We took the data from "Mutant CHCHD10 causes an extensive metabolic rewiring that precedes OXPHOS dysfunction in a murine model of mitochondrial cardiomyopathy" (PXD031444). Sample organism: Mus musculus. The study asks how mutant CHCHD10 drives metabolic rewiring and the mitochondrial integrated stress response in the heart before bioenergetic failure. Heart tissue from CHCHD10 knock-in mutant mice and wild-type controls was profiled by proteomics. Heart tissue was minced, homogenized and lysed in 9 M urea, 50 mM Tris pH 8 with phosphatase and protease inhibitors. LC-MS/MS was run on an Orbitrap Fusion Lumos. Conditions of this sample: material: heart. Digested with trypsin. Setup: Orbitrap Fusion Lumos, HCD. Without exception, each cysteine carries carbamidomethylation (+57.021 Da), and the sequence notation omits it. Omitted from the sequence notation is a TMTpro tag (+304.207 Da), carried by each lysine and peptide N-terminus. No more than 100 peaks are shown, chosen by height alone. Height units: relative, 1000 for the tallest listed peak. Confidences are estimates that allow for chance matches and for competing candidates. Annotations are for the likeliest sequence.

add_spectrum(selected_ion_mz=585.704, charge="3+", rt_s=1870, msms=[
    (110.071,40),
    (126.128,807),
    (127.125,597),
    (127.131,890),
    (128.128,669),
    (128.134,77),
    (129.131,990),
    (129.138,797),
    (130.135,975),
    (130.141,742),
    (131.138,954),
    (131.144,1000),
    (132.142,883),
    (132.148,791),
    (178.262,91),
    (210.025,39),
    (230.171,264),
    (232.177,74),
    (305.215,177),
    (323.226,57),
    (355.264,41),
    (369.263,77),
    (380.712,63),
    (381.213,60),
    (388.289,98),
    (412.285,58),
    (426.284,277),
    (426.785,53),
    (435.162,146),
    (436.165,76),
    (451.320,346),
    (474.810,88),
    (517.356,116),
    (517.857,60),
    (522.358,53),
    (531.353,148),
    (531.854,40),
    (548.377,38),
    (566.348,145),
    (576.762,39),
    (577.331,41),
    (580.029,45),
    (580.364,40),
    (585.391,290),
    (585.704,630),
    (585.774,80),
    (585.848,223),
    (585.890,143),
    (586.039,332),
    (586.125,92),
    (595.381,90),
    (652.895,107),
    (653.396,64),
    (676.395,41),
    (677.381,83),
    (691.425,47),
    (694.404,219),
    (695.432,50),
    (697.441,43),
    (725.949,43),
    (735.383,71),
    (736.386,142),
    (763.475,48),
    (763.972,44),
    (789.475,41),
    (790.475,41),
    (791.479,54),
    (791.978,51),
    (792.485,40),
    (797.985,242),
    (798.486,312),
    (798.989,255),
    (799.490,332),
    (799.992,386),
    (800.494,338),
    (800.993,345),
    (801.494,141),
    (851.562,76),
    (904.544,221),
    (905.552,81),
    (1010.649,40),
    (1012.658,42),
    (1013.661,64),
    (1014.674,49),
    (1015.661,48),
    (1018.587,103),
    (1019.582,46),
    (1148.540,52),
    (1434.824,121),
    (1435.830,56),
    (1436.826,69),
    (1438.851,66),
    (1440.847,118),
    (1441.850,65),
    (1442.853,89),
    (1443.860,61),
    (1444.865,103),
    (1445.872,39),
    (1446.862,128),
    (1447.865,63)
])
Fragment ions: reporter 126.13 | reporter 127.13 | reporter 127.13 | reporter 128.13 | reporter 128.13 | reporter 129.13 | reporter 129.14 | reporter 130.14 | reporter 130.14 | reporter 131.14 | reporter 131.14 | reporter 132.14 | reporter 132.15 | whole tag 305.22 | b(1)^2 369.26 | b(2)^2 426.28 | b(2)^2+i 426.79 | y(1) 451.32 | b(3)^2 474.81 | b(4)^2 531.35 | b(4)^2+i 531.85 | y(2) 566.35 | prec-17^3 580.03 | prec-17^3+i 580.36 | prec^3 585.70 | b(5)^2 595.38 | b(6)^2 652.90 | b(6)^2+i 653.40 | y(3)-18 676.40 | y(3)-17 677.38 | y(3) 694.40 | y(4)-18 789.48 | y(4)-18+i 790.48 | b(2) 851.56 | y(5) 904.54 | y(5)+i 905.55 | y(6) 1018.59 | y(6)+i 1019.58
Best hit: KNPIQDK, probability 99%
Theoretical neutral mass: 1754.0872 Da
Intensity explained: 66%
Bonds covered: 6 of 6
Taxon: Mus musculus
Observed mass: 1754.090 Da
Residues the ladder does not order: none